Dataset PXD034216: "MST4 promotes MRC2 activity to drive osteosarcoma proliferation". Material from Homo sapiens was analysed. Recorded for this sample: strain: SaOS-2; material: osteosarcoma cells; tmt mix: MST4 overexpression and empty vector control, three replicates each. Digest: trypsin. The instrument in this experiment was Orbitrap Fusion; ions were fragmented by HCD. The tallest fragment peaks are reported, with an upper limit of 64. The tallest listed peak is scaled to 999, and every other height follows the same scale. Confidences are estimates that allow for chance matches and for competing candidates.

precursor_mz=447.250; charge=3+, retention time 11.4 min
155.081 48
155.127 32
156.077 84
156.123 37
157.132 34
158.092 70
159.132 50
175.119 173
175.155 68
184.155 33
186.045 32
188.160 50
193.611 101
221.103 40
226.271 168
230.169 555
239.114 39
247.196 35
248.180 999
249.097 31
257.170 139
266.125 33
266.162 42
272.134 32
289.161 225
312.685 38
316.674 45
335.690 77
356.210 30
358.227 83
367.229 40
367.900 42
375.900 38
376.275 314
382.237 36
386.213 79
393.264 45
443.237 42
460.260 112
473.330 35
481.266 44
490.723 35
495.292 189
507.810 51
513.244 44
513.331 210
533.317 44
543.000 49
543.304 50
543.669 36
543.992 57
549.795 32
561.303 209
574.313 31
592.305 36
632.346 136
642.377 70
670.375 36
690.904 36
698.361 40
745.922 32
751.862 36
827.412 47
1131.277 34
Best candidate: [+229.1629]-TETHEHK[+229.1629] (confidence 95%)
PTMs: a TMT 6/10/11-plex tag on the N-terminus and a TMT 6/10/11-plex tag on K7; Chemical formula: C52[13C]8H96N14[15N]2O18; Monoisotopic mass: 1338.7298 Da; Bonds covered: 5 of 6; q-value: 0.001; Source protein: Inositol hexakisphosphate and diphosphoinositol-pentakisphosphate kinase 2 (PPIP5K2, O43314); Residues: 1230-1236
Matched peaks: 230.169 is tag ion, 376.275 is y1, 513.331 is y2, 561.303 is b3, 257.170 is y2 2+, 460.260 is b2, 642.377 is y3, 543.304 is b3-H2O, 827.412 is b5, 533.317 is a3, 698.361 is b4, 312.685 is y3-H2O 2+, 670.375 is p 2+